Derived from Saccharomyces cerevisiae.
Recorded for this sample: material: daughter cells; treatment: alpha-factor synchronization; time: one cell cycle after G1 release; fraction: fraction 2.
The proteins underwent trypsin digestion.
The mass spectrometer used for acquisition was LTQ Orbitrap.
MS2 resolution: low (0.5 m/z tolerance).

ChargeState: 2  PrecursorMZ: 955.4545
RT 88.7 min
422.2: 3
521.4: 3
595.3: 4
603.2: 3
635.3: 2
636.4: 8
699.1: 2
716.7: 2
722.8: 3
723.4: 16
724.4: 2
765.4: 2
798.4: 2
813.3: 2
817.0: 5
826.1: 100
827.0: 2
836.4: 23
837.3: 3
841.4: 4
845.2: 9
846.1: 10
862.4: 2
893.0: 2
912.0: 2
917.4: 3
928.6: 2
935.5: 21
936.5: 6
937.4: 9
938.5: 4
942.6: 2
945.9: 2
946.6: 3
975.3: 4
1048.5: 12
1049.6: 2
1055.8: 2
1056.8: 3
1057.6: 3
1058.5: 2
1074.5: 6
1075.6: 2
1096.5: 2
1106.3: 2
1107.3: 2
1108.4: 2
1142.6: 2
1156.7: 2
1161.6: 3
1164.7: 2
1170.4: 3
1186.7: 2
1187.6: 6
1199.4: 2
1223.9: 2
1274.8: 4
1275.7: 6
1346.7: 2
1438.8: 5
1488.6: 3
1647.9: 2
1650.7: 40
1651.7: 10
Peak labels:
m/z 422.2: y3 +C(+57.02)DK
m/z 521.4: y4 +V
m/z 636.4: y5 +D
m/z 723.4: y6 +S
m/z 836.4: y7 +L
m/z 935.5: y8 +V
m/z 1048.5: y9 +I
m/z 1161.6: y10 +L
m/z 1275.7: y11 +N
m/z 1438.8: y12 +Y
m/z 1650.7: y14 +PD
m/z 826.1: y14^2
m/z 635.3: b5
m/z 975.3: b8 +NLI
m/z 1074.5: b9 +V
m/z 1187.6: b10 +L
m/z 1274.8: b11 +S
m/z 1488.6: b13 +DV
m/z 917.4: y8-H2O
m/z 845.2: b7-NH3
m/z 946.6: precursor-H2O^2
m/z 724.4: y6+i
m/z 837.3: y7+i
m/z 936.5: y8+i
m/z 1049.6: y9+i
m/z 1075.6: b9+i
m/z 1651.7: y14+i
Match: C(+57.02)VPDYNLIVLSDVC(+57.02)DK [99%]
Modified residues: carbamidomethylation on C1 and carbamidomethylation on C14; Mass error: -0.9 ppm; Source protein: Vacuolar protein sorting/targeting protein VPS10 (PEP1, P32319); Taxon: Saccharomyces cerevisiae; Precursor neutral mass: 1908.894 Da; Order not fixed by the main ion series: C1-V2, P3-D4, C14-K16